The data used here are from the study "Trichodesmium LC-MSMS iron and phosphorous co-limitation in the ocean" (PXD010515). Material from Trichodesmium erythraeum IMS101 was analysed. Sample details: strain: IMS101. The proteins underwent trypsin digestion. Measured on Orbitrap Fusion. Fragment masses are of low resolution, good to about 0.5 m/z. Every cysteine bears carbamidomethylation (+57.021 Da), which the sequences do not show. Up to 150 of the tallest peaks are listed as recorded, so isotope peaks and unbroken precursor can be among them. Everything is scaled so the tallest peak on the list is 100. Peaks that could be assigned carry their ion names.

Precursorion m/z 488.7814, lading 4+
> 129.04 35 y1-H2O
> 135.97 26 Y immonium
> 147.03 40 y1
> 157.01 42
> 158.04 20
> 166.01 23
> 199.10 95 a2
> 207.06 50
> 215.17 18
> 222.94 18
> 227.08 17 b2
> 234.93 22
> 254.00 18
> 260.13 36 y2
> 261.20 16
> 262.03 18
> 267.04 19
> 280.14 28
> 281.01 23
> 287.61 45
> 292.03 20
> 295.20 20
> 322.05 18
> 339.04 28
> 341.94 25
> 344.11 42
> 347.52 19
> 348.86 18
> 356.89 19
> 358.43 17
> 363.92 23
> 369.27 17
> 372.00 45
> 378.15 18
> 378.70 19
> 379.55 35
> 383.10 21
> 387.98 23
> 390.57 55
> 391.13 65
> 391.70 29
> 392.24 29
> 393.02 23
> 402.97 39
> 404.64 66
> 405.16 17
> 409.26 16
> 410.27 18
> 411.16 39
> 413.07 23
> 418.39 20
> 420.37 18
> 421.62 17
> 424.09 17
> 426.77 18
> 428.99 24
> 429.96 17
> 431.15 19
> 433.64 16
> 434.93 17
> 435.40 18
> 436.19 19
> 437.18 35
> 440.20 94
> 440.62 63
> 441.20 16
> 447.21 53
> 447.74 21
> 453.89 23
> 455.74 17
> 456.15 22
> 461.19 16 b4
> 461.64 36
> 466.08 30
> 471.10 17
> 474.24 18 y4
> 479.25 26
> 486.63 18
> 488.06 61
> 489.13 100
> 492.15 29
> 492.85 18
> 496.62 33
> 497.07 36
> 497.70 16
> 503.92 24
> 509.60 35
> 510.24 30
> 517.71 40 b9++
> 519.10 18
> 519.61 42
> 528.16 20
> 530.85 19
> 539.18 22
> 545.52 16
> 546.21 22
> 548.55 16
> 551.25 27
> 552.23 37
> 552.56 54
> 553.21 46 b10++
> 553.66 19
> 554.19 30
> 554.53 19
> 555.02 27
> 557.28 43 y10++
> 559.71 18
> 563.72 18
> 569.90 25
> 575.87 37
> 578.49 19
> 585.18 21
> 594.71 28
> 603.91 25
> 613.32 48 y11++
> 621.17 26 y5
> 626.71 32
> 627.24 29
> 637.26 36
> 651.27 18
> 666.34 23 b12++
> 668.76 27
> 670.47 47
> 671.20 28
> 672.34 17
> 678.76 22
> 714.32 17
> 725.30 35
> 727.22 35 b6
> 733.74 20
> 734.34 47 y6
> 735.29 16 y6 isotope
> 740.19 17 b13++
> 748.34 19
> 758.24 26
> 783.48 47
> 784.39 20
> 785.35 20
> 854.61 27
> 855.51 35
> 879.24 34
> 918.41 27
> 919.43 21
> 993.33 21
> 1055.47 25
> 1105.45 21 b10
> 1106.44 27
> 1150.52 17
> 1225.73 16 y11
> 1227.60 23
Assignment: LIAYHELGHALLM(ox)TLLK, secure
Precursor error: +0.0 ppm | Share of listed intensity explained: 16% | Cleavages seen: 11 of 16 | Source protein: ATP-dependent zinc metalloprotease FtsH (ftsH, Q10ZF7) | Residues: 460-476 | Organism: Trichodesmium erythraeum